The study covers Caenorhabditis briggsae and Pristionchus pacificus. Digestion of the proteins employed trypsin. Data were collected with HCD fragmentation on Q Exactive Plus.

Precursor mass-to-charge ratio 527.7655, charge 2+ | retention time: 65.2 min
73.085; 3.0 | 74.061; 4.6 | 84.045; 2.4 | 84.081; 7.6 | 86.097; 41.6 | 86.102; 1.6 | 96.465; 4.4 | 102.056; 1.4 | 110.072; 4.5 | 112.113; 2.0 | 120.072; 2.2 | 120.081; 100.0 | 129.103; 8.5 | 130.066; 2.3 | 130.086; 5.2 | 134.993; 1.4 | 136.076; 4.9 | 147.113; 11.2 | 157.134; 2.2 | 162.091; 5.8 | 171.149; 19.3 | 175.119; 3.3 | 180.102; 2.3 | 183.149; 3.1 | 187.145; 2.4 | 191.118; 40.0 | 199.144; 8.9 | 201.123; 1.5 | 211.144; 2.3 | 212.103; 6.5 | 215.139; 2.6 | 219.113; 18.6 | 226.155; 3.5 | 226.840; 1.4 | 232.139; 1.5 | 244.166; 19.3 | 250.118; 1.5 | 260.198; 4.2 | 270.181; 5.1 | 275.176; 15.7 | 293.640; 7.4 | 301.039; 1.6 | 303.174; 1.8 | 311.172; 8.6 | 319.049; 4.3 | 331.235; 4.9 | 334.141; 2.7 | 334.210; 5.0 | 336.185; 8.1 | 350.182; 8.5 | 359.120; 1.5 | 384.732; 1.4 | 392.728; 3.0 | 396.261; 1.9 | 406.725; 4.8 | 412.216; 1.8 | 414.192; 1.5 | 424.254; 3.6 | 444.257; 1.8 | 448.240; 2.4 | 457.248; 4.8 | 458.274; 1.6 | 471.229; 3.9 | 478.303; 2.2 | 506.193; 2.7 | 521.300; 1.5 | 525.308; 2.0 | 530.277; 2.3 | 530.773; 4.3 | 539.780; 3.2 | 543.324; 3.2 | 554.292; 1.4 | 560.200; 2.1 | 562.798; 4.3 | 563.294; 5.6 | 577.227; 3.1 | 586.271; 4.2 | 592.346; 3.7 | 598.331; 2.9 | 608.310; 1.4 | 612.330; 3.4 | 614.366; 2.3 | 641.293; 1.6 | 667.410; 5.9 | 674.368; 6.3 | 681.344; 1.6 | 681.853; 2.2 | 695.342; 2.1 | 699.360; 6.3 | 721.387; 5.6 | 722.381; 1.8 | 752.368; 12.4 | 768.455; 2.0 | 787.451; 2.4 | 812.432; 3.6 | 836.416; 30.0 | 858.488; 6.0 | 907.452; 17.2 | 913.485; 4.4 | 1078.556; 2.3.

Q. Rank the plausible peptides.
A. FADENFALK [secure, 99%]

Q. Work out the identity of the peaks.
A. 84.045 imm. E-H2O | 84.081 imm. K-NH3 | 86.097 imm. L/I | 102.056 imm. E | 120.081 imm. F | 129.103 y1-H2O | 130.086 y1-NH3 | 147.113 y1 | 191.118 a2 | 219.113 b2 | 260.198 y2 | 331.235 y3 | 334.141 b3 | 359.120 int. DEN | 478.303 y4 | 506.193 int. DENF | 560.200 b5-NH3 | 577.227 b5 | 592.346 y5 | 721.387 y6 | 836.416 y7 | 907.452 y8